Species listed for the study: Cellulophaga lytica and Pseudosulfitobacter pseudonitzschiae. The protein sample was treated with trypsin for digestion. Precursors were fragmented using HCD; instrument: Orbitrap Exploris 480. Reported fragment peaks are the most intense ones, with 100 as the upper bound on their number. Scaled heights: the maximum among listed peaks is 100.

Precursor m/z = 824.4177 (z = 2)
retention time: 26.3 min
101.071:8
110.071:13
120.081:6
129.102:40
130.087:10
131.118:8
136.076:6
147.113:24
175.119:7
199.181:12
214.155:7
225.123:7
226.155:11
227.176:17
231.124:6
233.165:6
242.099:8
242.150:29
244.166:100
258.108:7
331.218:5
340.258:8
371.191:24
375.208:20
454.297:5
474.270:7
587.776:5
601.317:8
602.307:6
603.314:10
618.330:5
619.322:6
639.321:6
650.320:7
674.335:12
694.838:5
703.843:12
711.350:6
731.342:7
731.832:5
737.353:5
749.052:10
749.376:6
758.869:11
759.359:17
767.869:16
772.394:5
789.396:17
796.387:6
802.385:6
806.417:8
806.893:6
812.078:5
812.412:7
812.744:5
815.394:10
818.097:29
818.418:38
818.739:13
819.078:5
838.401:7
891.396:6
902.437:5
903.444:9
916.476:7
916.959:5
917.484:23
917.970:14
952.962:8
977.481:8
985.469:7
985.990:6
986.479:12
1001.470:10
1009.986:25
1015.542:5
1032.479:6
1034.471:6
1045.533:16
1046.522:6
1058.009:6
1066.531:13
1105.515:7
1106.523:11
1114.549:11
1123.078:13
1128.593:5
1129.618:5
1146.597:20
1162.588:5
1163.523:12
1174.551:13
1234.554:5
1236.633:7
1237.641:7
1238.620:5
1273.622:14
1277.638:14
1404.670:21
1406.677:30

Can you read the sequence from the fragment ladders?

The precursor ion at m/z 824.4177 carries charge 2+, so its neutral mass is 1646.821 Da.

From a start of water plus a proton (19.018), the y ions read from the C-terminal end:
y1 147.113: +128.095 = K
y2 244.166: +97.053 = P
y3 375.208: +131.042 = M
y4 474.270: +99.062 = V
y5 603.314: +129.044 = E
y6 789.396: +186.082 = W
y7 917.484: +128.088 = K
y9 1146.597: +229.113 = a gap that fits Q + T (order open)
y10 1277.638: +131.041 = M
y11 1406.677: +129.039 = E
From the final y ion to the whole peptide (MH+): 241.15 = a gap that fits L/I + Q (order open)

b series, N-terminal end first, starting from the mass of a proton (1.007):
b2 242.150: +241.143 = a gap that fits L/I + Q (order open)
b3 371.191: +129.041 = E
b ion 731.342: +360.151 = residues not identified by this step
b ion 1174.551: +443.209 = residues not identified by this step
b ion 1273.622: +99.071 = V
b ion 1404.670: +131.048 = M
Subtract the last b ion from the whole peptide (MH+, less water): 225.15 = a gap that fits K + P (order open)

The steps fix {241.143}EM{229.113}KWEVMPK, where a mass stands for residues that they leave open.

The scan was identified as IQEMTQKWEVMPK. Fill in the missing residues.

241.143 = IQ (calculated 241.143)
229.113 = TQ (calculated 229.106)
Peptide mass: 1646.816 Da (calculated).

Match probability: 99%
Annotation:
  101.071 immonium Q
  129.102 y1-H2O
  130.087 y1-NH3
  147.113 y1
  214.155 a2
  225.123 b2-NH3
  226.155 y2-H2O
  242.150 b2
  244.166 y2
  258.108 int(QE)
  371.191 b3
  375.208 y3
  474.270 y4
  587.776 b9++
  603.314 y5
  639.321 y10++
  694.838 y11-H2O++
  703.843 y11++
  731.342 b6
  758.869 y12-H2O++
  759.359 y12-NH3++
  767.869 y12++
  789.396 y6
  917.484 y7
  1128.593 y9-H2O
  1146.597 y9
  1174.551 b9
  1273.622 b10
  1277.638 y10
  1404.670 b11
  1406.677 y11